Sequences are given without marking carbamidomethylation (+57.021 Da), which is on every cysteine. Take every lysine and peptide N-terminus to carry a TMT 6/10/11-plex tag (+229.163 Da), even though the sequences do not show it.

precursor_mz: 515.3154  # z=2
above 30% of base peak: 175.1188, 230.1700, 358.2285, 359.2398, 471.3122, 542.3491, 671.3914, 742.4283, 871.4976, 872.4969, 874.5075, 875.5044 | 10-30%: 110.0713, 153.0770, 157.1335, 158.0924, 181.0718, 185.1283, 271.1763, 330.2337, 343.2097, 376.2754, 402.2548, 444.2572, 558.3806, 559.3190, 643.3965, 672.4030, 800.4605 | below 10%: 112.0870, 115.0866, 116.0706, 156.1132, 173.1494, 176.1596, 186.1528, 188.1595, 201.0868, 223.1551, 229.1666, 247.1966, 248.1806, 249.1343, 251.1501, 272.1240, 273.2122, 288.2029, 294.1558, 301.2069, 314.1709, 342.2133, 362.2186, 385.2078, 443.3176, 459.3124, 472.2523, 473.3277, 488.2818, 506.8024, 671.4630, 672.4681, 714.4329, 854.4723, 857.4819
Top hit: QIAEALR [moderate, 80%]; alternatively QLAEALR [very weak, 20%]
Precursor neutral mass: 1028.616 Da
Matched peaks (first sequence): 175.1188 is y1 +R; 288.2029 is y2 +L; 359.2398 is y3 +A; 488.2818 is y4 +E; 559.3190 is y5 +A; 672.4030 is y6 +I; 358.2285 is b1 +Q; 471.3122 is b2 +I; 542.3491 is b3 +A; 671.3914 is b4 +E; 742.4283 is b5 +A; 158.0924 is y1-NH3; 271.1763 is y2-NH3; 342.2133 is y3-NH3; 330.2337 is a1; 443.3176 is a2; 643.3965 is a4; 714.4329 is a5; 506.8024 is precursor-NH3^2+; 157.1335 is internal IA-CO; 185.1283 is internal IA; 201.0868 is internal AE; 272.1240 is internal AEA; 314.1709 is internal IAE; 385.2078 is internal IAEA; 112.0870 is immonium R-NH3; 230.1700 is intact tag

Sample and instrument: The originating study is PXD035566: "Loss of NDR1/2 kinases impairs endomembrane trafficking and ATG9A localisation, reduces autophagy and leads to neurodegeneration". Sampled organism(s): Mus musculus. The sample: strain: C57BL/6J background; material: hippocampus; time: postnatal day 20; extract: total proteome (phospho-enrichment flow-through), high-pH reversed-phase fraction; tmt mix: 5 control and 5 Ndr1/2 double knockout hippocampi; fraction: high-pH fraction 4. Digestion enzyme: trypsin. Recorded with HCD fragmentation (instrument: Orbitrap Eclipse).